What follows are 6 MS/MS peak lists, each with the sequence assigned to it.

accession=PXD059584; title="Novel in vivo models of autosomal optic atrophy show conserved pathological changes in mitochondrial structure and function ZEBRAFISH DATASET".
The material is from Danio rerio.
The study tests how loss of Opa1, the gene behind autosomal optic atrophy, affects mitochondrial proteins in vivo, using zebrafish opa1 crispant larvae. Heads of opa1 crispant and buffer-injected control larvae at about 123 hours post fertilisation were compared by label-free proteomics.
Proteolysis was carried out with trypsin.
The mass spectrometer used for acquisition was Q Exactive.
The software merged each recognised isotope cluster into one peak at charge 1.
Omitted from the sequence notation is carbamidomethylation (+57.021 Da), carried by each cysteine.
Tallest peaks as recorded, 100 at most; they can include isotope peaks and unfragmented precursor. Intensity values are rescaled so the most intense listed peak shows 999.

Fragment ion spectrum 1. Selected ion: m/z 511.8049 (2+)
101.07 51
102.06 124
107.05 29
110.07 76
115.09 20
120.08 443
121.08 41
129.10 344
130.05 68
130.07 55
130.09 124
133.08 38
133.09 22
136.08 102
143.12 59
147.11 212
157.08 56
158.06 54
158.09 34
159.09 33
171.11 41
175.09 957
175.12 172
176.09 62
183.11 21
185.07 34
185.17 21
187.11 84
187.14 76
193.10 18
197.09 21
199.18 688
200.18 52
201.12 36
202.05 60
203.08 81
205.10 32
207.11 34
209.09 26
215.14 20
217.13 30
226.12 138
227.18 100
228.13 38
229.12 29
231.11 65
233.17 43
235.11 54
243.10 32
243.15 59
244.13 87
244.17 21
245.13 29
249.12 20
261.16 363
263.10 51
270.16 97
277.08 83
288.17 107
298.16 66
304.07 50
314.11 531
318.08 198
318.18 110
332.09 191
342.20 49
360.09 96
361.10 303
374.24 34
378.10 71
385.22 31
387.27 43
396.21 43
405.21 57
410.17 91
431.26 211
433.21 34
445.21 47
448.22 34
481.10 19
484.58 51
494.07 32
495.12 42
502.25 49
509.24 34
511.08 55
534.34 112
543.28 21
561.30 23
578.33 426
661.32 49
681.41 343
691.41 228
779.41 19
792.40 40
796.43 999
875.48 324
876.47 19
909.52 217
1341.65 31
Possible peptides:
  IIDFFVIR: confident, 99%
Assigned peaks: immonium F = 120.08, immonium F isotope = 121.08, y1-NH3 = 158.09, y1 = 175.12, a2 = 199.18, a2 isotope = 200.18, b2 = 227.18, b3 = 342.20, y3 = 387.27, int. DFF = 410.17, int. DFFV = 509.24, y4 = 534.34, y5 = 681.41, y6-NH3 = 779.41, y6 = 796.43, y7 = 909.52

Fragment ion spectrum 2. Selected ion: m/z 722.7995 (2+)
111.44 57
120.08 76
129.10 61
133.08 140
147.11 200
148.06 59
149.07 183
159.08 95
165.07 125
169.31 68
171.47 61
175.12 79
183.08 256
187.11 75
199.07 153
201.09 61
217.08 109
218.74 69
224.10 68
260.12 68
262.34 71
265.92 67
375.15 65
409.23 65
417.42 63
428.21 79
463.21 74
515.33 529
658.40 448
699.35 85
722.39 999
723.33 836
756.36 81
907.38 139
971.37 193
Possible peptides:
  GTTDVSADM(ox)QEM(ox)K: fairly confident, 90%
Assigned peaks: y1-H2O = 129.10, y1 = 147.11, b2 = 159.08, b3 = 260.12, b4 = 375.15, y8-CH4SO = 907.38

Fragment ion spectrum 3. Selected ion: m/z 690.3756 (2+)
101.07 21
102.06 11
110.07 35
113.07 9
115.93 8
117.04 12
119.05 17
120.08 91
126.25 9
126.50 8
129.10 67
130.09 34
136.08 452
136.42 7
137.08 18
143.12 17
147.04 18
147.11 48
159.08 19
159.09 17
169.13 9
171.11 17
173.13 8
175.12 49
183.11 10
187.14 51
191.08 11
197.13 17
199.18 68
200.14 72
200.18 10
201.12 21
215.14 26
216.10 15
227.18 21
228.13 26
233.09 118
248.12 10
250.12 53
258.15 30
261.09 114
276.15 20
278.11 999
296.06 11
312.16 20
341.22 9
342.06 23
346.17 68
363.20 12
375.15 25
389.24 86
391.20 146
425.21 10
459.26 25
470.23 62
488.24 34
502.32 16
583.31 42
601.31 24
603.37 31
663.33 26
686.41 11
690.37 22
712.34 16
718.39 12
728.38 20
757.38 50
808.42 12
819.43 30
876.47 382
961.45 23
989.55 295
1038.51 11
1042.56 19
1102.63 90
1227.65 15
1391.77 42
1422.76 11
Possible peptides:
  YNILGTDTILEK: confident, 99%
Assigned peaks: immonium E = 102.06, y1-H2O = 129.10, y1-NH3 = 130.09, immonium Y = 136.08, immonium Y isotope = 137.08, int. LG-CO = 143.12, y1 = 147.11, int. GT = 159.08, int. LG = 171.11, int. TI-CO = 187.14, int. TI-H2O = 197.13, int. IL-CO = 199.18, int. NI-CO = 200.14, int. IL-CO isotope = 200.18, int. TI = 215.14, int. IL = 227.18, int. NI = 228.13, a2 = 250.12, y2-H2O = 258.15, b2-NH3 = 261.09, y2 = 276.15, b2 = 278.11, int. NIL = 341.22, a3 = 363.20, int. GTDT = 375.15, y3 = 389.24, b3 = 391.20, y4 = 502.32, y5 = 603.37, precursor^2+ = 690.37, y6 = 718.39, y8 = 876.47, y9 = 989.55, y10 = 1102.63

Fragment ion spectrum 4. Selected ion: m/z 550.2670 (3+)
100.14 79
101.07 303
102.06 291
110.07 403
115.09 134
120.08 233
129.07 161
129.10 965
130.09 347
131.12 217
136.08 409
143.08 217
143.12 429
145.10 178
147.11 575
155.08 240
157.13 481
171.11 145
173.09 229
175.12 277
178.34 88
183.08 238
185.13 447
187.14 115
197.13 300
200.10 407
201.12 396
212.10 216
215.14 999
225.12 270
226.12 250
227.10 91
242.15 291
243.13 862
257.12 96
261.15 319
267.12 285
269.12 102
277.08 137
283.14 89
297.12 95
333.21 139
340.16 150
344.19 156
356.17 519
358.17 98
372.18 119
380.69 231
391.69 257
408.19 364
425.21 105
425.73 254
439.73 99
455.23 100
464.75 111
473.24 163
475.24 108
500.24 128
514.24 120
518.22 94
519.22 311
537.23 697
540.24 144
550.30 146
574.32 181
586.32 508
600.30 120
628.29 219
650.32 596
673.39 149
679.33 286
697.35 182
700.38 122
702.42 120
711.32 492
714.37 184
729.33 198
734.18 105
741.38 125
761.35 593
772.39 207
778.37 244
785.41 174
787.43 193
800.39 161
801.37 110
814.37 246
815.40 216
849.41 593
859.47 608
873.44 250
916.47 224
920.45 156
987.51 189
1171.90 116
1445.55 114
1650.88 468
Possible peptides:
  LEEAGGATAAQIEM(ox)NK: confident, 99%
Assigned peaks: immonium Q = 101.07, immonium E = 102.06, y1-H2O = 129.10, y1-NH3 = 130.09, y1 = 147.11, a2 = 215.14, b2-H2O = 225.12, b2 = 243.13, int. AGGA = 257.12, y2 = 261.15, y4^2+ = 269.12, y3-CH4SO = 344.19, b3 = 372.18, y6-H2O^2+ = 380.69, y3 = 408.19, y7^2+ = 425.21, y4-CH4SO = 473.24, b5 = 500.24, y4-H2O = 519.22, y4 = 537.23, y5-CH4SO = 586.32, a7 = 600.30, b7 = 628.29, y5 = 650.32, b8-H2O = 711.32, y6-CH4SO = 714.37, b8 = 729.33, y6-NH3 = 761.35, y6 = 778.37, y7-CH4SO = 785.41, b9 = 800.39, y7 = 849.41, y8 = 920.45

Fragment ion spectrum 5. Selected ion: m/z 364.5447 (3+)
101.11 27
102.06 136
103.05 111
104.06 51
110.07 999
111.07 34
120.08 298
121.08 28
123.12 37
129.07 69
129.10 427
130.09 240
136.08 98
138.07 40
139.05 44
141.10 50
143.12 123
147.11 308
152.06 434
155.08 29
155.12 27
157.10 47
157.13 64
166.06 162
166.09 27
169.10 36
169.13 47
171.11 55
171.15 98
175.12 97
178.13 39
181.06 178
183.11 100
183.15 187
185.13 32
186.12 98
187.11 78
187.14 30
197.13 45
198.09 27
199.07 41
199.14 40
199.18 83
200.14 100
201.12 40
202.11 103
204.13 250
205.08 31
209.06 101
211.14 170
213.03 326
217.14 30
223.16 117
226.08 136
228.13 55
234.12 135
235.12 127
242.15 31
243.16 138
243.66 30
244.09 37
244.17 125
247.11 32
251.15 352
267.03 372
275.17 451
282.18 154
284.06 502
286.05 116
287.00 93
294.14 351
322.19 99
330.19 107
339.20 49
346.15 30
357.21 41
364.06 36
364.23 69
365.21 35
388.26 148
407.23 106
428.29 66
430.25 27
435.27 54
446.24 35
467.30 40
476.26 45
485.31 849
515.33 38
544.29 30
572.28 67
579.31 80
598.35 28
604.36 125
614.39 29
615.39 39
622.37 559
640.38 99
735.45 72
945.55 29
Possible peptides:
  ENLLHPLAGK: confident, 99%
Assigned peaks: immonium K = 101.11, a1 = 102.06, immonium H = 110.07, immonium H isotope = 111.07, y1-H2O = 129.10, y1-NH3 = 130.09, y1 = 147.11, y2-H2O = 186.12, y2-NH3 = 187.11, y2 = 204.13, b2-H2O = 226.08, int. LAG = 242.15, y5^2+ = 243.16, y5^2+ isotope = 243.66, b2 = 244.09, y3 = 275.17, int. PLA = 282.18, int. PLAG = 339.20, int. LLH = 364.23, y4 = 388.26, y5 = 485.31, y6 = 622.37, y7 = 735.45, y9-NH3 = 945.55

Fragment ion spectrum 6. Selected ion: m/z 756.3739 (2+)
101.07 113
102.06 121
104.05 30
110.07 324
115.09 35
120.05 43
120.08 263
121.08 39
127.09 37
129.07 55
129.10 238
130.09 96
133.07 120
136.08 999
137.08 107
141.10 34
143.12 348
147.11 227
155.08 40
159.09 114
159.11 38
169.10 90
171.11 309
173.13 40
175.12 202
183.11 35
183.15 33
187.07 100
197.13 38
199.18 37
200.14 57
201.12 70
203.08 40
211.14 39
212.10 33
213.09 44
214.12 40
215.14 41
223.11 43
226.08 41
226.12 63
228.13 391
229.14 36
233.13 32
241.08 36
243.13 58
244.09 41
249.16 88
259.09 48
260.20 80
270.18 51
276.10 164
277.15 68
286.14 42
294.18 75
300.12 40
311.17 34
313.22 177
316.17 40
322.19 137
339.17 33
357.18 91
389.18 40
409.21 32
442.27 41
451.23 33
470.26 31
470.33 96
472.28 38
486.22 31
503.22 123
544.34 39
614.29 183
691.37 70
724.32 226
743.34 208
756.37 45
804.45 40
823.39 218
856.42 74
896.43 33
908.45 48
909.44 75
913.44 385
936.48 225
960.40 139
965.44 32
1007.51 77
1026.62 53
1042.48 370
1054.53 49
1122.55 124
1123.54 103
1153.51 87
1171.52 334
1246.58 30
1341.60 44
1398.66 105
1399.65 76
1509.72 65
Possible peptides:
  IGGLEEGIEYEFR: confident, 99%
Assigned peaks: immonium E = 102.06, immonium F = 120.08, immonium F isotope = 121.08, immonium Y = 136.08, immonium Y isotope = 137.08, a2 = 143.12, b2 = 171.11, y1 = 175.12, int. EG = 187.07, a3 = 200.14, int. LE-CO = 215.14, b3 = 228.13, b3 isotope = 229.14, int. EE-H2O = 241.08, int. LE = 243.13, int. EE = 259.09, y2 = 322.19, int. GGLE = 357.18, a5 = 442.27, y3 = 451.23, b5 = 470.26, y4 = 614.29, y5 = 743.34, precursor^2+ = 756.37, y6 = 856.42, y7-NH3 = 896.43, y7 = 913.44, y8 = 1042.48, y9-H2O = 1153.51, y9 = 1171.52, y12 = 1398.66